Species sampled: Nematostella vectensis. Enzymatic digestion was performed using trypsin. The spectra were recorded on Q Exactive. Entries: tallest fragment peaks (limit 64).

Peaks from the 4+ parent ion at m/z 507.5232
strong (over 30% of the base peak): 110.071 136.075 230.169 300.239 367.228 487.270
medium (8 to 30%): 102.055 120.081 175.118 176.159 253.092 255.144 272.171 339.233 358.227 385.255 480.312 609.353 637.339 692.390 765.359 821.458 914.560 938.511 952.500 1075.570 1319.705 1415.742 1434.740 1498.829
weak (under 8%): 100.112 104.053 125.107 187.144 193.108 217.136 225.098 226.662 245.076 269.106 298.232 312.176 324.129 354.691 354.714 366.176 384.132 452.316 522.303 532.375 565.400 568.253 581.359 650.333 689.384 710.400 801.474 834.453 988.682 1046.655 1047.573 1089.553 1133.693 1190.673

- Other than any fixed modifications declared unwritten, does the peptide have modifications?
  Yes: a TMT 6/10/11-plex tag on the N-terminus.

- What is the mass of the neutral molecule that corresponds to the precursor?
  In daltons, 2026.064, from (m/z − 1.00728) × 4.

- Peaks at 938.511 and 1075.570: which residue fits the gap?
  For a gap of 137.059, the match is histidine (H), with residue mass 137.059.

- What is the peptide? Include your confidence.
  (+229.16)-HIETLDHMLAHDIPR
Conf.: very high

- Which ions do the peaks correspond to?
  175.118 -> y1 +R | 272.171 -> y2 +P | 385.255 -> y3 +I | 637.339 -> y5 +HD | 354.691 -> y6++ +A | 821.458 -> y7 +L | 952.500 -> y8 +M | 1089.553 -> y9 +H | 367.228 -> b1 +(+229.16)-H | 480.312 -> b2 +I | 609.353 -> b3 +E | 710.400 -> b4 +T | 938.511 -> b6 +LD | 1075.570 -> b7 +H | 255.144 -> y2-NH3 | 650.333 -> y11-H2O++ | 692.390 -> b4-H2O | 339.233 -> a1 | 452.316 -> a2 | 581.359 -> a3 | 1047.573 -> a7 | 225.098 -> int DH-CO | 253.092 -> int DH | 269.106 -> int HM | 324.129 -> int AHD | 366.176 -> int LDH | 384.132 -> int DHM | 102.055 -> immonium E | 104.053 -> immonium M | 110.071 -> immonium H | 230.169 -> cleaved tag

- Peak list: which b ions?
  b1, b2, b3, b4, b6 and b7.

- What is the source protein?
  Uncharacterized protein (NEMVEDRAFT_v1g158412, A7RGP8), residues 378 to 392.

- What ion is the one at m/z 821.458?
  m/z 821.458 represents y7, namely the last 7 residues (LAHDIPR), charge 1+.